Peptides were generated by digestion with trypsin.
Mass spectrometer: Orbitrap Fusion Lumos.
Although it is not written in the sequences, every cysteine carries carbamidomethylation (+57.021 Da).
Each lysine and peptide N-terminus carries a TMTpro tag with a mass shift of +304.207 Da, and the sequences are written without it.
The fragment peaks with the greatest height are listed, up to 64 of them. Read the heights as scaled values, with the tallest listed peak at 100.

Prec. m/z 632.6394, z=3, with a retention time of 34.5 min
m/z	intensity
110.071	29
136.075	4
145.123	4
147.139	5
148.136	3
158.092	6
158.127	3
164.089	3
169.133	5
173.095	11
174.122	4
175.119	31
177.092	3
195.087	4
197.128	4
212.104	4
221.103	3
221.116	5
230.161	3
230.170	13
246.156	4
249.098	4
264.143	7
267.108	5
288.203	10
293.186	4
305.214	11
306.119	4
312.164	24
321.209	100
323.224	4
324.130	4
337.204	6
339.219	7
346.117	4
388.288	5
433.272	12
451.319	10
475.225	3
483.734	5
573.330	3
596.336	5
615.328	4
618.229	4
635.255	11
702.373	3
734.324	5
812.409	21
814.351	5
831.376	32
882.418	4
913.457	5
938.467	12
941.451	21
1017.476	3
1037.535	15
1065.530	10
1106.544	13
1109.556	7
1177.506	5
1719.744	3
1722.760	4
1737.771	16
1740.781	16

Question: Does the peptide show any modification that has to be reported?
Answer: No modification to report.

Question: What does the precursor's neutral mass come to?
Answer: Neutral mass: 1894.896 Da; formula: (m/z − 1.00728) × 3.

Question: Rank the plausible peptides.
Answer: REECSVPVCGQDR
Chance of being right: 99%
Competing matches: none

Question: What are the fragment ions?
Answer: y1 +R at 175.119, y4 +GQD at 475.225, y5 +C at 635.255, y6 +V at 734.324, y7 +P at 831.376, y9 +SV at 1017.476, y10 +C at 1177.506, b5++ at 483.734, b6 +V at 1065.530, y1-NH3 at 158.092, y5-NH3 at 618.229, y7-NH3 at 814.351, b2-NH3 at 573.330, b3-NH3 at 702.373, a6 at 1037.535, internal CGQ at 346.117, cleaved tag at 305.214

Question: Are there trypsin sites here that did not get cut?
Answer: The count is 1, after R1.

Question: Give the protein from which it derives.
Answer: Prothrombin (F2, P00735, Bos taurus), residues 179 to 191.

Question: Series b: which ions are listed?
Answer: b5 and b6.

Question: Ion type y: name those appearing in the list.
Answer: y1, y4, y5, y6, y7, y9 and y10.